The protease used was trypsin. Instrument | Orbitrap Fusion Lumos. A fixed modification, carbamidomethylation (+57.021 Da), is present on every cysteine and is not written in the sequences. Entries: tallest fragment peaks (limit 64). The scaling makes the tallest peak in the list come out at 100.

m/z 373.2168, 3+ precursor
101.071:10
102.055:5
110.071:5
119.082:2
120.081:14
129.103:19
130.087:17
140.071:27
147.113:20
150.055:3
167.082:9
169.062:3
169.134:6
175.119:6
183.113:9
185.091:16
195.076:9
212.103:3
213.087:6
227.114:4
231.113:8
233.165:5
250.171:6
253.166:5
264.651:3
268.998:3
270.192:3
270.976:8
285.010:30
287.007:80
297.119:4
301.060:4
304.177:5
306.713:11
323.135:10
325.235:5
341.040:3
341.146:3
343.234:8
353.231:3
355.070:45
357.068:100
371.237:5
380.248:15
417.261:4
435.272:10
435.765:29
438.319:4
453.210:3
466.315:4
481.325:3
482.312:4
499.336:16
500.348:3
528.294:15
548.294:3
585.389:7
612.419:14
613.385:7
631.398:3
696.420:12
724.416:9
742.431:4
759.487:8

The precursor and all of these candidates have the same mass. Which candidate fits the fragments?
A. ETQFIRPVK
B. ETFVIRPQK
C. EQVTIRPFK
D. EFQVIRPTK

Answer: A
Series b and y, matched ions: 8 for A, 1 for B, 1 for C and 1 for D.

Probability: 99%
What each peak is: {"101.071": "Imm-Q", "102.055": "a1", "120.081": "Imm-F", "129.103": "y1-H2O", "130.087": "y1-NH3", "147.113": "y1", "213.087": "b2-H2O", "250.171": "y4 2+", "306.713": "y5 2+", "341.146": "b3-H2O", "343.234": "y3", "353.231": "int. RPV", "380.248": "y6 2+", "417.261": "int. FIR", "435.765": "y7-NH3 2+", "466.315": "int. IRPV", "481.325": "y4-H2O", "482.312": "y4-NH3", "499.336": "y4", "612.419": "y5", "759.487": "y6"}